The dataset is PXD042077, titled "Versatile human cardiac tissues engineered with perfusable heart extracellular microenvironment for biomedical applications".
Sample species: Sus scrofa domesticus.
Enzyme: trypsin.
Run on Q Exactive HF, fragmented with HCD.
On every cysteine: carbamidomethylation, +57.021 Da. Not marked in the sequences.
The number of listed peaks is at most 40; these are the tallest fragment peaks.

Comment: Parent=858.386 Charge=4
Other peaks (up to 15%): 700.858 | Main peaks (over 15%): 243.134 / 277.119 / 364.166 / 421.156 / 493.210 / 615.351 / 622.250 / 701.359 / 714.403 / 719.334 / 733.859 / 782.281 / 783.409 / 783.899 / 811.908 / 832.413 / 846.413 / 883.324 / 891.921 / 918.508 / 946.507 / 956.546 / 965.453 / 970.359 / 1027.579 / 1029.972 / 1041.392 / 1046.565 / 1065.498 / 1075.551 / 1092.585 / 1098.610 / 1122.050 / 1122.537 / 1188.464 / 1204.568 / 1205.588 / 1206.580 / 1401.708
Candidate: KYVLREEQPYCVGCFEALFASTCEECGK
How sure: firm, 99%
Modifications: only the fixed ones | Molecular formula: C148H224N38O48S4 | Theoretical neutral mass: 3429.5138 Da | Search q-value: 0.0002
Fragment assignments:
- int FE, 277.119
- y3, 364.166
- int PYC, 421.156
- y4, 493.210
- y5, 622.250
- b11^2+, 733.859
- y6, 782.281
- b13^2+, 811.908
- y7, 883.324
- b14^2+, 891.921
- b7, 918.508
- b15^2+, 965.453
- y8, 970.359
- b16^2+, 1029.972
- y9, 1041.392
- b8, 1046.565
- b17^2+, 1065.498
- b18^2+, 1122.050
- y10, 1188.464